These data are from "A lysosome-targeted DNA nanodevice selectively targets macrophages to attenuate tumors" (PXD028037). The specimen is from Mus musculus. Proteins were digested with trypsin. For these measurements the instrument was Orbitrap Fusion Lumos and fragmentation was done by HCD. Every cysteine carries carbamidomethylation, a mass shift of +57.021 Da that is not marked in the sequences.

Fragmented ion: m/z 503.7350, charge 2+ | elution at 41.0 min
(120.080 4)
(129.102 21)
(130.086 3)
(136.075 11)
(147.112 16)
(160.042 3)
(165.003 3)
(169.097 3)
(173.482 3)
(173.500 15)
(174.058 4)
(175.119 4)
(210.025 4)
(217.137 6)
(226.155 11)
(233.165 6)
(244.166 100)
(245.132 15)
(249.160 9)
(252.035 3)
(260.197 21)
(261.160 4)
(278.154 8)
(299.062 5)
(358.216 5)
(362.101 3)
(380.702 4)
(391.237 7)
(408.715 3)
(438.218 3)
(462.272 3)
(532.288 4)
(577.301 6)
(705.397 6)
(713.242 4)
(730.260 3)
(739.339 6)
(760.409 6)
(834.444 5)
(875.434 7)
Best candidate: MDDLDRNK - 85%; else anything else - 15%
Modified residues: none
Molecular formula: C39H67N13O16S
Calculated mass: 1005.4549 Da
Precursor mass error: +0.5 ppm
Bond coverage: 6 of 7
Peak assignments:
(120.080 4) <unknown>
(129.102 21) <y1-18>
(130.086 3) <y1-17>
(136.075 11) <unknown>
(147.112 16) <y1>
(160.042 3) <unknown>
(165.003 3) <unknown>
(169.097 3) <unknown>
(173.482 3) <unknown>
(173.500 15) <unknown>
(174.058 4) <unknown>
(175.119 4) <unknown>
(210.025 4) <unknown>
(217.137 6) <unknown>
(226.155 11) <unknown>
(233.165 6) <unknown>
(244.166 100) <unknown>
(245.132 15) <unknown>
(249.160 9) <unknown>
(252.035 3) <unknown>
(260.197 21) <unknown>
(261.160 4) <y2>
(278.154 8) <unknown>
(299.062 5) <unknown>
(358.216 5) <unknown>
(362.101 3) <b3>
(380.702 4) <y6^2>
(391.237 7) <unknown>
(408.715 3) <unknown>
(438.218 3) <y7^2>
(462.272 3) <unknown>
(532.288 4) <y4>
(577.301 6) <unknown>
(705.397 6) <unknown>
(713.242 4) <unknown>
(730.260 3) <unknown>
(739.339 6) <unknown>
(760.409 6) <y6>
(834.444 5) <unknown>
(875.434 7) <y7>